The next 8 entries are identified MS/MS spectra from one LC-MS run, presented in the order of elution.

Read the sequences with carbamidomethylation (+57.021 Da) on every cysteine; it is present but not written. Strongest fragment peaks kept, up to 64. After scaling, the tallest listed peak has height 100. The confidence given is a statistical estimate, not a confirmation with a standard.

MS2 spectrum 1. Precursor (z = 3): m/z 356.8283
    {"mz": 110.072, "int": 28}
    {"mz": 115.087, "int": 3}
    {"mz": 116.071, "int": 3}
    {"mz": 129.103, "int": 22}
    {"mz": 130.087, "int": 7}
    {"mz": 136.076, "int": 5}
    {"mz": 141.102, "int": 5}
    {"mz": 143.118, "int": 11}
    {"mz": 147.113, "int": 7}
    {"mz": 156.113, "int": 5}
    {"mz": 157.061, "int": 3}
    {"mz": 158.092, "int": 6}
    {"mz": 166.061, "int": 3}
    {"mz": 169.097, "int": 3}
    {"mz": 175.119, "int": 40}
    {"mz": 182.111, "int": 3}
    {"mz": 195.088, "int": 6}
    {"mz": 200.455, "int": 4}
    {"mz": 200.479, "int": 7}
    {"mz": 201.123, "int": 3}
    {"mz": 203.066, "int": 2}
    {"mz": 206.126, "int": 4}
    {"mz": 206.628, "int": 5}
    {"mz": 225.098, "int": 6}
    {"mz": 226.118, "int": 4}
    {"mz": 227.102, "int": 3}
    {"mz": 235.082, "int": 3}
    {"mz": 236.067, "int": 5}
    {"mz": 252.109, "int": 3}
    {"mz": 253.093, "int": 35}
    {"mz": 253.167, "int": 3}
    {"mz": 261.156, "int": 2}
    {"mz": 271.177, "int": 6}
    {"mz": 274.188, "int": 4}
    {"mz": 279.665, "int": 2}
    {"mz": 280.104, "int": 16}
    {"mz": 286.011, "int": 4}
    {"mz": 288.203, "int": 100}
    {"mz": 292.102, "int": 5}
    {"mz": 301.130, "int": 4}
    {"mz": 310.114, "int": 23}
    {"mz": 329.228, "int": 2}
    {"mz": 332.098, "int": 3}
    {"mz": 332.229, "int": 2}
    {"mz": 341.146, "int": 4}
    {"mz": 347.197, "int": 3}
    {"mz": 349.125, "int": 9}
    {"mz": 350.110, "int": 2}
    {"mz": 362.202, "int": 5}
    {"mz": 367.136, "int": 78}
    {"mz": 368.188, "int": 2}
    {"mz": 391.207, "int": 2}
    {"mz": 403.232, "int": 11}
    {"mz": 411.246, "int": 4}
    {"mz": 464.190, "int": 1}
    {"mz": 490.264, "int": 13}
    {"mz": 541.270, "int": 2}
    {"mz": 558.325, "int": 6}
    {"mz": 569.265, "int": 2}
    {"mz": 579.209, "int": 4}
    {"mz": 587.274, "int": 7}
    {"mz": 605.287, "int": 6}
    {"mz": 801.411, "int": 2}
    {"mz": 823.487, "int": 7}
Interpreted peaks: 110.072: H immonium | 158.092: y1-NH3 | 175.119: y1 | 195.088: HG internal | 203.066: DS internal | 225.098: a2 | 235.082: b2-H2O | 252.109: HGG internal | 253.093: b2 | 271.177: y2-NH3 | 288.203: y2 | 292.102: b3-H2O | 310.114: b3 | 349.125: b4-H2O | 367.136: b4 | 403.232: y3 | 464.190: b5 | 490.264: y4 | 579.209: b6 | 587.274: y5-H2O | 605.287: y5
Candidate peptides:
1. DHGGPDSDIR: almost certain
Calculated monoisotopic mass: 1067.4632 Da | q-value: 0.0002 | Precursor neutral mass: 1067.463 Da

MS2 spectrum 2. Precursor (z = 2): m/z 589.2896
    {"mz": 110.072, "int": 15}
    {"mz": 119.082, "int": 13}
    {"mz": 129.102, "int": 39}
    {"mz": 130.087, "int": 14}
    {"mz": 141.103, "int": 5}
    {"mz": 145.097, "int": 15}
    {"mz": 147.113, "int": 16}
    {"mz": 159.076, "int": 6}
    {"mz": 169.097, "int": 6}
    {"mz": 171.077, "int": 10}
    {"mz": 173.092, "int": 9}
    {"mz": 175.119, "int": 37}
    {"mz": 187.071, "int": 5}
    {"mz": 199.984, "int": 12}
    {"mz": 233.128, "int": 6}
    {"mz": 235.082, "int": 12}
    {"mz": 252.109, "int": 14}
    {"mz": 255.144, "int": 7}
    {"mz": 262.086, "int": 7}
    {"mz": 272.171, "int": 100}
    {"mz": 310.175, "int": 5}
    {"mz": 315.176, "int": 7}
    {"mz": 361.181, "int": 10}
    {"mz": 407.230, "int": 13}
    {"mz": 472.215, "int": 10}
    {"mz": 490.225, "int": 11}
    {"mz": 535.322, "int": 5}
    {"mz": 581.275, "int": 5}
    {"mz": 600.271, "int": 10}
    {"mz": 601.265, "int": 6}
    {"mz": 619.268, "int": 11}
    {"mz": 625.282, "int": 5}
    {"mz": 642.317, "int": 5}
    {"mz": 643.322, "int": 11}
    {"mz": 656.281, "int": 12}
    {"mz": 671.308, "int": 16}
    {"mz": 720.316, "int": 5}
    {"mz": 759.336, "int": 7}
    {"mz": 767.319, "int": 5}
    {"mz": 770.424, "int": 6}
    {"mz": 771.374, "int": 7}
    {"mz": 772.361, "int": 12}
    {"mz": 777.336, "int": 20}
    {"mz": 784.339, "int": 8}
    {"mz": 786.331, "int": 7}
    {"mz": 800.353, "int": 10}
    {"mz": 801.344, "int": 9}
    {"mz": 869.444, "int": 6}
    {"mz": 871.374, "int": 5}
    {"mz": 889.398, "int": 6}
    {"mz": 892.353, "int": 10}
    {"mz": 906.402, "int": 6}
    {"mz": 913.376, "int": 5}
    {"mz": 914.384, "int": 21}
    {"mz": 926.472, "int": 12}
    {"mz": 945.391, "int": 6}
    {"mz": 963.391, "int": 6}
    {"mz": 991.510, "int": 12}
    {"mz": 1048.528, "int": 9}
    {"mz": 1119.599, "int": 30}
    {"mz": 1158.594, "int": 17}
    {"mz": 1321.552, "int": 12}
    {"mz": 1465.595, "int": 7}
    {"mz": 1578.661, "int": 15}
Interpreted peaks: 110.072: H immonium | 175.119: y1 | 235.082: b2-NH3 | 252.109: b2 | 255.144: y2-NH3 | 272.171: y2 | 869.444: y8 | 906.402: b9 | 926.472: y9
Candidate peptides:
1. NHGPSANIDPR: highly likely
Calculated monoisotopic mass: 1176.5636 Da | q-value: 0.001 | Precursor neutral mass: 1176.565 Da
Likely co-fragmented peptide: GREEQAEADGTEEGER, 3+, precursor 588.25. Ions: 361.181: y3 | 472.215: b4 | 490.225: y4 | 600.271: b5 | 619.268: y5 | 671.308: b6 | 720.316: y6 | 777.336: y7 | 800.353: b7

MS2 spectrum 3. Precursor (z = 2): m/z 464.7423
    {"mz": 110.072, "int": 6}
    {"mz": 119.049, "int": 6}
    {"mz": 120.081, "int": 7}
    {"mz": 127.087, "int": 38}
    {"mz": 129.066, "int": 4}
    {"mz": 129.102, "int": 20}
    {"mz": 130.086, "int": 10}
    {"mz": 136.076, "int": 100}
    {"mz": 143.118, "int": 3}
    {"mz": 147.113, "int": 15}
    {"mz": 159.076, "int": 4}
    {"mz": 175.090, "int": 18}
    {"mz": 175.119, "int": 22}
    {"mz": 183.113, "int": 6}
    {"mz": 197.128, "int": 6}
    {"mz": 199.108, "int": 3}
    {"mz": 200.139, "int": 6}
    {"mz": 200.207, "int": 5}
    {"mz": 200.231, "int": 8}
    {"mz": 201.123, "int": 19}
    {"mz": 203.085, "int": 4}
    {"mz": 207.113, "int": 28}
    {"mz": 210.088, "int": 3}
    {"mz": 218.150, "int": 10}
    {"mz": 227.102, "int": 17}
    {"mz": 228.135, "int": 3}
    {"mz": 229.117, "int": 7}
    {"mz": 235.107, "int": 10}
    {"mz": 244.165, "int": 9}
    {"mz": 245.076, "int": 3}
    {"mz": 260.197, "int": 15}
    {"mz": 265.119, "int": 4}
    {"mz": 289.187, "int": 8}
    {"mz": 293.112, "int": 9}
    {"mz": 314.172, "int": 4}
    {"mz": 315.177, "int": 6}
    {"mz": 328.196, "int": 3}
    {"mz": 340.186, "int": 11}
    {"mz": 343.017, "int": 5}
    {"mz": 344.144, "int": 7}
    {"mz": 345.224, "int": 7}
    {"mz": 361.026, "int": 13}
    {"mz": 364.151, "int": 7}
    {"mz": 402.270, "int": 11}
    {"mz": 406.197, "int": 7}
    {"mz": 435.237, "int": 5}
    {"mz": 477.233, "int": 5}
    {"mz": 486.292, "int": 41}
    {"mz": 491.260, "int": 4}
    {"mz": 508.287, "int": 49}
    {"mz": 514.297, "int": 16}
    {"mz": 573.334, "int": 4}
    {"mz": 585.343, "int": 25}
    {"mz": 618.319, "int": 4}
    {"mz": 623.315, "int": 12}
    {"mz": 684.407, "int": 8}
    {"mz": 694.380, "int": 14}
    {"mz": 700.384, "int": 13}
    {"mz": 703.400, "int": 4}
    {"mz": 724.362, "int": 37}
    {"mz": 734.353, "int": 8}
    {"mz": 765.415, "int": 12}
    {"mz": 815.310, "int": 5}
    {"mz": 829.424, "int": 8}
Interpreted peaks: 129.102: y1-H2O | 130.086: y1-NH3 | 136.076: Y immonium | 147.113: y1 | 200.139: y2-H2O | 201.123: y2-NH3 | 207.113: a2 | 218.150: y2 | 235.107: b2 | 289.187: y3 | 314.172: ELA internal | 364.151: AYE internal | 402.270: y4 | 406.197: YEL internal | 477.233: AYEL internal | 694.380: y6 | 765.415: y7
Candidate peptides:
1. YAYELAAK: almost certain
Calculated monoisotopic mass: 927.4702 Da | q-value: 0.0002 | Precursor neutral mass: 927.470 Da
Likely co-fragmented peptide: AMTDYGIR, 2+, precursor 463.72. Ions: 175.119: y1 | 203.085: b2 | 345.224: y3 | 508.287: y4 | 623.315: y5 | 724.362: y6

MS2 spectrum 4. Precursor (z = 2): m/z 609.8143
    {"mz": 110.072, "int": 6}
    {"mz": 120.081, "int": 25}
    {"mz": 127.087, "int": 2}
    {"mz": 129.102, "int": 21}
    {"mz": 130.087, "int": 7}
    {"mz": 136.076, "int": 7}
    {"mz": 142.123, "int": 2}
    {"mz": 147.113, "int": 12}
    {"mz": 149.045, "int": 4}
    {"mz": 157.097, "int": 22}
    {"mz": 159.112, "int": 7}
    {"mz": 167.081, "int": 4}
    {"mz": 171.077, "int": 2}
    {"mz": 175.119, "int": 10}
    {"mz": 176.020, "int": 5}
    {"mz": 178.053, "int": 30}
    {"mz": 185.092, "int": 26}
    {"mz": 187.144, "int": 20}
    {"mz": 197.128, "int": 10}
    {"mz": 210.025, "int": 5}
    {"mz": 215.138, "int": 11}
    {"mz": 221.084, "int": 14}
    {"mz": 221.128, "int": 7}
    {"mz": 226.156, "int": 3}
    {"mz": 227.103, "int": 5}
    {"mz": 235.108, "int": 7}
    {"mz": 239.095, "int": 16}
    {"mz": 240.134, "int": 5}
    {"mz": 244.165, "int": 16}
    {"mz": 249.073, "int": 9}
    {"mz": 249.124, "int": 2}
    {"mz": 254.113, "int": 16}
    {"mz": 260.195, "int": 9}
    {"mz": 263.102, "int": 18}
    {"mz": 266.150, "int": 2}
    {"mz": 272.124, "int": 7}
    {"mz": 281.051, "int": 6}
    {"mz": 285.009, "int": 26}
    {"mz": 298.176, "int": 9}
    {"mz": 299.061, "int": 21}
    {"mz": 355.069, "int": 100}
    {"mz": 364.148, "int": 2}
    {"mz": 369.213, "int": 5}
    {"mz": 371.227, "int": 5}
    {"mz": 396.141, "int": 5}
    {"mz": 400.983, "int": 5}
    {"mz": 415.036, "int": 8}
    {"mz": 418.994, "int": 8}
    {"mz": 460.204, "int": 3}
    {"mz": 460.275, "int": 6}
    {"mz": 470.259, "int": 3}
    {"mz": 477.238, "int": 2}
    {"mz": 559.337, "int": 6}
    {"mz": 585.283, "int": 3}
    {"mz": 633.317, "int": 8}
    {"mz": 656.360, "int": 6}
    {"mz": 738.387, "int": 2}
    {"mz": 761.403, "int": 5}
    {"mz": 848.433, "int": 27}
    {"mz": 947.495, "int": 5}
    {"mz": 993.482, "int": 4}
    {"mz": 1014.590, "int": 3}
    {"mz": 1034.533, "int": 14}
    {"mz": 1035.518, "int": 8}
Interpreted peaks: 129.102: y1-H2O | 130.087: y1-NH3 | 147.113: y1 | 157.097: a2 | 167.081: b2-H2O | 185.092: b2 | 254.113: b3-H2O | 260.195: y2 | 272.124: b3 | 371.227: y3-H2O | 460.275: y4 | 559.337: y5 | 656.360: y6-H2O | 761.403: y7 | 848.433: y8 | 947.495: y9 | 1034.533: y10
Candidate peptides:
1. SPSVSSDVAELK: almost certain
Calculated monoisotopic mass: 1217.6139 Da | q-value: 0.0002 | Precursor neutral mass: 1217.614 Da

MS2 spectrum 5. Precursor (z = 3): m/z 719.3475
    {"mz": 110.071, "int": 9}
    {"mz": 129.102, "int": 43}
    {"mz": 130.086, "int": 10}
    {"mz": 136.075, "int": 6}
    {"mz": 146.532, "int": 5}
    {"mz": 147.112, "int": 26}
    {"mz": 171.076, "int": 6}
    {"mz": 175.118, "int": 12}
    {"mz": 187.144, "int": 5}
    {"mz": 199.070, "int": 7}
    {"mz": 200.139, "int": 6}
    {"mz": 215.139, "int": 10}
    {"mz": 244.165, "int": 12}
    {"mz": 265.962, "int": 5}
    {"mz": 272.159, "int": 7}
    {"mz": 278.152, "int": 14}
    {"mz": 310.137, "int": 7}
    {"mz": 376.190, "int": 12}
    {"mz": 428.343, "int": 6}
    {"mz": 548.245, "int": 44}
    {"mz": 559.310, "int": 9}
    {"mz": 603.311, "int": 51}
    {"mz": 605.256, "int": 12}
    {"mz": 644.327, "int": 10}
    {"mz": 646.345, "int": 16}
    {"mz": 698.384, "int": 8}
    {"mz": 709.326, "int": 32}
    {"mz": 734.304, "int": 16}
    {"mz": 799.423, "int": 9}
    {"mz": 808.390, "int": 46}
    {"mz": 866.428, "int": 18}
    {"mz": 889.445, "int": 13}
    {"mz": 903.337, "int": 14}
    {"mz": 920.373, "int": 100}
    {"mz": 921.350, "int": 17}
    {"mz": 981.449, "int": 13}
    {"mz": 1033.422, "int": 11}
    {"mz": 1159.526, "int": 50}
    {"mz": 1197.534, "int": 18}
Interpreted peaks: 110.071: H immonium | 129.102: a2 | 175.118: y1 | 187.144: LT-CO internal | 215.139: LT internal | 272.159: TIG internal | 376.190: y3 | 605.256: y5 | 709.326: b7 | 734.304: y6 | 808.390: b8 | 903.337: y8-NH3 | 920.373: y8
Candidate peptides:
1. VGEASHQVLTTIGEENDSNR: highly likely
Calculated monoisotopic mass: 2155.0142 Da | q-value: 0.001 | Precursor neutral mass: 2155.021 Da

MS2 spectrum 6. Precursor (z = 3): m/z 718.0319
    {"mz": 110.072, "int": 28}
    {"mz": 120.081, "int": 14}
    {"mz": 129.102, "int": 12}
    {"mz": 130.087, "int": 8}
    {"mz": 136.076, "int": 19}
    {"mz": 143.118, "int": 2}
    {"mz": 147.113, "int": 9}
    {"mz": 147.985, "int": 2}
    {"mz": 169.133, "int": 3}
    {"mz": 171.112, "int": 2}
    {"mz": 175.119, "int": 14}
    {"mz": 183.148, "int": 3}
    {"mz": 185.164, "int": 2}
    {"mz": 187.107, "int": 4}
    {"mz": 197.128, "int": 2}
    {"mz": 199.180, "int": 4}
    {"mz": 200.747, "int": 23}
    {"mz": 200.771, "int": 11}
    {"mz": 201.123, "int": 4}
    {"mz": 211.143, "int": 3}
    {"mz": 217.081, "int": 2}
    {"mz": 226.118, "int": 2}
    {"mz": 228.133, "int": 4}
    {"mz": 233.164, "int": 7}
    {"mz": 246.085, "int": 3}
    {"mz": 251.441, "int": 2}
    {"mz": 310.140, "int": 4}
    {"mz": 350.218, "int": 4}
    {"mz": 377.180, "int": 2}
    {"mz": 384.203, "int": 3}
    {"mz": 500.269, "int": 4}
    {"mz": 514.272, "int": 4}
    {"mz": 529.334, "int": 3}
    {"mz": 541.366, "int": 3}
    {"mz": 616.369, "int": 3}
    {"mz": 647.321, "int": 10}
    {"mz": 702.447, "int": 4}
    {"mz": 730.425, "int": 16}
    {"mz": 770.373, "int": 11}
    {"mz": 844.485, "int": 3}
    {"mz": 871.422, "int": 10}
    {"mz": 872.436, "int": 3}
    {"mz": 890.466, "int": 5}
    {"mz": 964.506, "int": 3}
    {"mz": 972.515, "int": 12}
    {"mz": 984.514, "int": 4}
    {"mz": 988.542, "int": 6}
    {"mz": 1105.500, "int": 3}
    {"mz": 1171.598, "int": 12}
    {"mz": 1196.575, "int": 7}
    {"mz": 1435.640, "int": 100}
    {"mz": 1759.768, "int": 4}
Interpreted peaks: 110.072: H immonium | 120.081: F immonium | 175.119: y1 | 185.164: a2 | 310.140: PPD internal | 350.218: b3 | 377.180: y6-NH3²⁺ | 384.203: VHF internal | 647.321: y11²⁺ | 770.373: y6 | 871.422: y7 | 984.514: y8 | 1196.575: y10
Candidate peptides:
1. IVHFFNTPPDLTEETVHR: highly likely
Calculated monoisotopic mass: 2151.0749 Da | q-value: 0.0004 | Precursor neutral mass: 2151.074 Da

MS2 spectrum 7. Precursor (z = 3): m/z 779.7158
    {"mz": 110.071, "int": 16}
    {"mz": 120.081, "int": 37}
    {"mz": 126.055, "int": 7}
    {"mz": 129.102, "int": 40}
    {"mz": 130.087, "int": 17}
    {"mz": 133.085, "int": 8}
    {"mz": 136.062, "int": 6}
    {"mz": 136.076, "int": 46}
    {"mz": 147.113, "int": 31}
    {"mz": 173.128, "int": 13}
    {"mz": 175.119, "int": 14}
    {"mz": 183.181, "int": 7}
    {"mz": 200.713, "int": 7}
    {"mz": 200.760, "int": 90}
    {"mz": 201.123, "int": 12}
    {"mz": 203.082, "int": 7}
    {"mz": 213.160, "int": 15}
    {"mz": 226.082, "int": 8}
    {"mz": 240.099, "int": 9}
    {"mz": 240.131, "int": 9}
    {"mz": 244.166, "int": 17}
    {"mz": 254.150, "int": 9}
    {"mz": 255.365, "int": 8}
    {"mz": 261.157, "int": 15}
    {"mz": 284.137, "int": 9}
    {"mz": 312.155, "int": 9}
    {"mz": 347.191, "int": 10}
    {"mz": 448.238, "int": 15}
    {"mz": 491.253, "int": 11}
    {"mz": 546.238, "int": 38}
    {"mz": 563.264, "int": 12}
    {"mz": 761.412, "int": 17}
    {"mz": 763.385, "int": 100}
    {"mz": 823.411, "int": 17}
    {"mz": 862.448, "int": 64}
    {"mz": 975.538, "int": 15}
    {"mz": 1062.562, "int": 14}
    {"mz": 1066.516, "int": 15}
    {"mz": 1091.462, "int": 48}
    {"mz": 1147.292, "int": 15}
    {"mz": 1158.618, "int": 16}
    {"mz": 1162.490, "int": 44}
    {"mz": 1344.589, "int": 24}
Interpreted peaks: 110.071: H immonium | 129.102: y1-H2O | 130.087: y1-NH3 | 136.076: Y immonium | 147.113: y1 | 173.128: LS-CO internal | 201.123: LS internal | 213.160: LV internal | 347.191: y3 | 448.238: y4 | 546.238: b10²⁺ | 563.264: y5 | 763.385: y7 | 823.411: y16-NH3²⁺ | 862.448: y8 | 975.538: y9 | 1062.562: y10 | 1091.462: b10 | 1158.618: y11-NH3 | 1162.490: b11 | 1344.589: b13-H2O
Candidate peptides:
1. ATYTTHTDEAALSLVSLDTAEK: highly likely
Calculated monoisotopic mass: 2336.1384 Da | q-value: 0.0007 | Precursor neutral mass: 2336.126 Da

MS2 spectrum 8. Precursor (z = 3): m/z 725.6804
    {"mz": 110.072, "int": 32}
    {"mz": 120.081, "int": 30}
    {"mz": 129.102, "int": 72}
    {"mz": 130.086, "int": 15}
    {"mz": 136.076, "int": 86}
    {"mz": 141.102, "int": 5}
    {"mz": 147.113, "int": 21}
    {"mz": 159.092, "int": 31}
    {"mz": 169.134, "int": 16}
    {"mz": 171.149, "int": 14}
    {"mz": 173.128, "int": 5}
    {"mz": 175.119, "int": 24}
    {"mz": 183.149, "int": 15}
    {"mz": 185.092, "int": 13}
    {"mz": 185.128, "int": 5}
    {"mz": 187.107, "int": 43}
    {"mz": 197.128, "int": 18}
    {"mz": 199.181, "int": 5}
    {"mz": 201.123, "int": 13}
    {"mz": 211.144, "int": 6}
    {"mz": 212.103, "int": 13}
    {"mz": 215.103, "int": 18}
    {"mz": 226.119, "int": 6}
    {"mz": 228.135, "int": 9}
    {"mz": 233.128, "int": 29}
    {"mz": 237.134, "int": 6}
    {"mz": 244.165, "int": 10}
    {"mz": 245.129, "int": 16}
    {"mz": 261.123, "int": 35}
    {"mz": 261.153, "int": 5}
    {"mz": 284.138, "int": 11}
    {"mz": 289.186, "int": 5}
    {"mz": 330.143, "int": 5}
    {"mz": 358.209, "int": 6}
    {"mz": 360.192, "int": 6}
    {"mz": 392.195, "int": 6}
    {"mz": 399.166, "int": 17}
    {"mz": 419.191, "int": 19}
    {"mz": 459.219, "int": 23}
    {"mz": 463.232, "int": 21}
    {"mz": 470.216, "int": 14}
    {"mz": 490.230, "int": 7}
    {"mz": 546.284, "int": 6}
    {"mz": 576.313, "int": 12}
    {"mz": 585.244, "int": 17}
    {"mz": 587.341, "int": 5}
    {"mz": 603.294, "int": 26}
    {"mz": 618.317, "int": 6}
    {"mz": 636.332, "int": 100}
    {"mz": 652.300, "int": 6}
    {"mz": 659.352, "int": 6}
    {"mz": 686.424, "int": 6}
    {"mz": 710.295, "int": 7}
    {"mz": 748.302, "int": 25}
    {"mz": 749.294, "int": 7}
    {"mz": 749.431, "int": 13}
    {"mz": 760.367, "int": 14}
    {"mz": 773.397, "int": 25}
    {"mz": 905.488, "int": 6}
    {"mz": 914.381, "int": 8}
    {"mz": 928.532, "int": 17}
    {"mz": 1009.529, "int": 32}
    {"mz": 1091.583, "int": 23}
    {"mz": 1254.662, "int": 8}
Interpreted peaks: 129.102: y1-H2O | 130.086: y1-NH3 | 136.076: Y immonium | 147.113: y1 | 159.092: W immonium | 185.092: a2 | 201.123: y2-NH3 | 289.186: y3 | 399.166: b3 | 419.191: PSYA internal | 470.216: PWW internal | 490.230: PSYAA internal | 585.244: b4 | 618.317: y6-H2O | 636.332: y6 | 748.302: b5 | 749.431: y7 | 914.381: b7-H2O | 1009.529: y9
Candidate peptides:
1. DPWWYPSYAPYIPSYAAK: highly likely
Calculated monoisotopic mass: 2174.0149 Da | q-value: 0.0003 | Precursor neutral mass: 2174.019 Da

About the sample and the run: Sample source (organism): Apis mellifera. Proteins were cut into peptides with trypsin. Spectrometer: Q Exactive.